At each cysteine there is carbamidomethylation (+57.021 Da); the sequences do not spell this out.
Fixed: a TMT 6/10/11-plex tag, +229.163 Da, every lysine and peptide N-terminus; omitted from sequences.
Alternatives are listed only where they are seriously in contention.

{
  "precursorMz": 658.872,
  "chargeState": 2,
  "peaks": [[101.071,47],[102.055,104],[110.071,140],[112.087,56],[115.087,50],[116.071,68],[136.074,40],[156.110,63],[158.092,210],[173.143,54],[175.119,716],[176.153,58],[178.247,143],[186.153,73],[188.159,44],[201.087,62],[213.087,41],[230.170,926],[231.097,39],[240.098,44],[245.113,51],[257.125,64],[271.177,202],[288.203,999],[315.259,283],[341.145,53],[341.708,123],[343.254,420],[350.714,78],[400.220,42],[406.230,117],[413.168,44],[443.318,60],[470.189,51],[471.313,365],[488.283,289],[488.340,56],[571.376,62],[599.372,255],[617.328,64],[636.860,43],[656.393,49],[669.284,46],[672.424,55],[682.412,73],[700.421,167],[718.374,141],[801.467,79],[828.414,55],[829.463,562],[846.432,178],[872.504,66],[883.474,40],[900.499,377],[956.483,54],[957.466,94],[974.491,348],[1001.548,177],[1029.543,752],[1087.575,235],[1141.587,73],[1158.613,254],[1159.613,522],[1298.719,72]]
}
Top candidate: LQQTEAELR (confidence 99%)
Mods: only the fixed ones
Explained intensity: 76%
Protein match: Valine--tRNA ligase (VARS1, P26640)
Order not shown by the fragments: none
Explained peaks:
| m/z | ion |
|---|---|
| 101.07 | immonium Q |
| 102.06 | immonium E |
| 112.09 | immonium R-NH3 |
| 158.09 | y1-NH3 |
| 175.12 | y1 |
| 201.09 | internal EA |
| 213.09 | internal TE-H2O |
| 230.17 | whole tag |
| 231.10 | internal TE |
| 257.13 | internal QQ |
| 271.18 | y2-NH3 |
| 288.20 | y2 |
| 315.26 | a1 |
| 343.25 | b1 |
| 400.22 | y3-NH3 |
| 443.32 | a2 |
| 471.31 | b2 |
| 488.28 | y4 |
| 571.38 | a3 |
| 599.37 | b3 |
| 617.33 | y5 |
| 672.42 | a4 |
| 682.41 | b4-H2O |
| 700.42 | b4 |
| 718.37 | y6 |
| 801.47 | a5 |
| 828.41 | y7-H2O |
| 829.46 | b5 |
| 846.43 | y7 |
| 872.50 | a6 |
| 883.47 | b6-NH3 |
| 900.50 | b6 |
| 956.48 | y8-H2O |
| 957.47 | y8-NH3 |
| 974.49 | y8 |
| 1001.55 | a7 |
| 1029.54 | b7 |

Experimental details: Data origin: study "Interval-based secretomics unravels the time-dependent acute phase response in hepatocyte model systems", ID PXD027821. The biological material was derived from Homo sapiens. Sample details: material: secretome (cell culture supernatant). Protein digestion was performed with trypsin. Data were collected on Q Exactive.